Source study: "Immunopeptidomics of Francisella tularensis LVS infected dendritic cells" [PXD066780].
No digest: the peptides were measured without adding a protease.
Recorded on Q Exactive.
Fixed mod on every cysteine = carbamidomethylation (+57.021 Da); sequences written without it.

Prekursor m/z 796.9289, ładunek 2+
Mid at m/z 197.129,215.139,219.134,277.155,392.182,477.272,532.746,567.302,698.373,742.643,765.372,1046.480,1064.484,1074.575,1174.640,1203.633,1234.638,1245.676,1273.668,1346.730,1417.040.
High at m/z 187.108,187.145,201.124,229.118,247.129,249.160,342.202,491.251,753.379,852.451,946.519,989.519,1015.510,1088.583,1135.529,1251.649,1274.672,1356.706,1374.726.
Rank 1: LDIYVWRGAQATLS, 0.99
Mods: none | Error: +4.6 ppm | Neutral mass: 1591.843 Da | Order taken from the database: L1-D2, W6-R7, G8-A9, Q10-A11, L13-S14
Ions assigned: 187.145: internal-TL-CO, 197.129: internal-TL-H2O, 201.124: a2, 215.139: internal-TL, 219.134: y2, 229.118: b2, 249.160: internal-IY-CO, 277.155: internal-IY, 342.202: b3, 392.182: internal-DIY, 491.251: internal-DIYV, 946.519: b7, 989.519: y9, 1074.575: b9, 1088.583: y10, 1245.676: a11, 1251.649: y11, 1273.668: b11, 1346.730: y12-H2O, 1356.706: b12-H2O, 1374.726: b12